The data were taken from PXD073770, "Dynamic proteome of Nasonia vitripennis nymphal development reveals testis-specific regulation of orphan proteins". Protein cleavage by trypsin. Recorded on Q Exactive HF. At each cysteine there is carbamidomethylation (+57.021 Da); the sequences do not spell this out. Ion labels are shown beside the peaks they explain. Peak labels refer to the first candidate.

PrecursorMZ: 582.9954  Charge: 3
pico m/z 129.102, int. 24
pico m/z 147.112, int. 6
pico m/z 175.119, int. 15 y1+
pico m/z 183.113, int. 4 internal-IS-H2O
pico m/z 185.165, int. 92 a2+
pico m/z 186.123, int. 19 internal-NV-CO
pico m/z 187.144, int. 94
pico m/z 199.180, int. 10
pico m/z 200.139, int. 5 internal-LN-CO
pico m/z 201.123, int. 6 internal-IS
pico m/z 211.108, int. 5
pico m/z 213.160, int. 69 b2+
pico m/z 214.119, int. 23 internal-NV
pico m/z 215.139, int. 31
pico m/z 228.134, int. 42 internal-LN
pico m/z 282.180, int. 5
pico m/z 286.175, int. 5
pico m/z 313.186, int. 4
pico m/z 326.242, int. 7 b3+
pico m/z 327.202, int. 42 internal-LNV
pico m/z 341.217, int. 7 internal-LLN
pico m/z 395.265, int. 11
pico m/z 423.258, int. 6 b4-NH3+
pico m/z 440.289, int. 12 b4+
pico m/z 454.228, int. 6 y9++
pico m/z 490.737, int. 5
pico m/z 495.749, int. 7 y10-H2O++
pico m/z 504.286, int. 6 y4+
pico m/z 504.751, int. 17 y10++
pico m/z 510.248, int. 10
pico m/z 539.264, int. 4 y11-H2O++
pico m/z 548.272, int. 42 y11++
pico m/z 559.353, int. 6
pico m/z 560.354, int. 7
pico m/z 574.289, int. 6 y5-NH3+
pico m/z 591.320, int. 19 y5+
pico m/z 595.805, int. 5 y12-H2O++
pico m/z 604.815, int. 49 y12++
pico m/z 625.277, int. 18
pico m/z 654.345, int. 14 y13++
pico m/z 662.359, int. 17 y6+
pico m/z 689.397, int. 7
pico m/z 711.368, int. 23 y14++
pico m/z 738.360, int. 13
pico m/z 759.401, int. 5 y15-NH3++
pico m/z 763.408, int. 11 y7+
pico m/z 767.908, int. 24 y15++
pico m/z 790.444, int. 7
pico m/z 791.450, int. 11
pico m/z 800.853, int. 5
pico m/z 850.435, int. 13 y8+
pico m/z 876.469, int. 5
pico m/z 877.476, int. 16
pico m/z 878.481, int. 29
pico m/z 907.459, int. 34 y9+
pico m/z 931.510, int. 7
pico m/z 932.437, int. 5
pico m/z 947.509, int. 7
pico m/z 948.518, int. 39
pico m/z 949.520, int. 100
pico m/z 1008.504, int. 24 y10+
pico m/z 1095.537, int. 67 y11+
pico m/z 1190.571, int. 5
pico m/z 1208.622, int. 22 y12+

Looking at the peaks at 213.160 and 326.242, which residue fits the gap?
They sit 113.082 apart, and that matches leucine or isoleucine (L/I) (residue mass 113.084).

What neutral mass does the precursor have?
1745.964 Da, i.e. (m/z − 1.00728) × 3.

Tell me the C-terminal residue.
Arginine, R.

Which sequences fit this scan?
VLLNVISTGSTASSNKR
Match confidence: 99%

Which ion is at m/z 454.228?
At m/z 454.228 the ion is y9++, which denotes the last 9 residues (GSTASSNKR), charge 2+.

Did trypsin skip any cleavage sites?
1 found, after K16.

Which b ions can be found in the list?
b2, b3 and b4.

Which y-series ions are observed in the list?
y1, y4, y5, y6, y7, y8, y9, y10, y11, y12, y13, y14 and y15.